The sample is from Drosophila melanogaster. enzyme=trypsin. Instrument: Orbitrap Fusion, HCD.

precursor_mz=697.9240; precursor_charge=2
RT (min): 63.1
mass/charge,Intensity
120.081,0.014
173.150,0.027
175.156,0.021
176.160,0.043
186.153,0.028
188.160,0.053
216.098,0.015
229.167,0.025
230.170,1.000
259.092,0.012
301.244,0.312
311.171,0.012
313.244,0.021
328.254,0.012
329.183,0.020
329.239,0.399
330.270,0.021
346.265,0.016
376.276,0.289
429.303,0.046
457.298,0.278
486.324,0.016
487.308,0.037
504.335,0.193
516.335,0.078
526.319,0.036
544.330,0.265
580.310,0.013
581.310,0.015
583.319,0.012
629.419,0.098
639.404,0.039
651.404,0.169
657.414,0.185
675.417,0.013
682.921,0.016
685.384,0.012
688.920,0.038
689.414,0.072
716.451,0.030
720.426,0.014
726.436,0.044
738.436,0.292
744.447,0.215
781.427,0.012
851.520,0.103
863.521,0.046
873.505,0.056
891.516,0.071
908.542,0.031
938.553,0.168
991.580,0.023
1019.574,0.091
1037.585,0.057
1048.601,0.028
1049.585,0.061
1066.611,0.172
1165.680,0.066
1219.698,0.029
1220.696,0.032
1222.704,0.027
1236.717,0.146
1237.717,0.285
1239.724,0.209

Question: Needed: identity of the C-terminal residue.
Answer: Lysine [K].

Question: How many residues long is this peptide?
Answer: The peptide is 8 residues long.

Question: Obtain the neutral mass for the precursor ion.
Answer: With 1.00728 as the proton mass, (m/z − 1.00728) × 2 = 1393.833 Da.

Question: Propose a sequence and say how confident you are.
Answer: (tmt)-VQSLSFQK(tmt)
Match confidence: 99%

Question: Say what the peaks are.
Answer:
m/z 376.276: y1
m/z 504.335: y2
m/z 651.404: y3
m/z 738.436: y4
m/z 851.520: y5
m/z 938.553: y6
m/z 1066.611: y7
m/z 329.239: b1
m/z 457.298: b2
m/z 544.330: b3
m/z 657.414: b4
m/z 744.447: b5
m/z 891.516: b6
m/z 1019.574: b7
m/z 486.324: y2-H2O
m/z 487.308: y2-NH3
m/z 720.426: y4-H2O
m/z 1048.601: y7-H2O
m/z 1049.585: y7-NH3
m/z 526.319: b3-H2O
m/z 639.404: b4-H2O
m/z 726.436: b5-H2O
m/z 873.505: b6-H2O
m/z 301.244: a1
m/z 429.303: a2
m/z 516.335: a3
m/z 629.419: a4
m/z 716.451: a5
m/z 863.521: a6
m/z 991.580: a7
m/z 688.920: prec-H2O++
m/z 689.414: prec-NH3++
m/z 216.098: internal QS
m/z 311.171: internal QSL-H2O
m/z 329.183: internal QSL
m/z 120.081: imm. F
m/z 230.170: tag ion

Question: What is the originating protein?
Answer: NTF2-related export protein (Ntf-2r, Q8I8H2), residues 59 to 66; it is shared, with other genes numbering 1.

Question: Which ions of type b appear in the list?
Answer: b1, b2, b3, b4, b5, b6 and b7.

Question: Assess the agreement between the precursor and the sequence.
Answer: That is an error of 0.0 ppm, since the calculated m/z is 697.9240.

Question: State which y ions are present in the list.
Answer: y1, y2, y3, y4, y5, y6 and y7.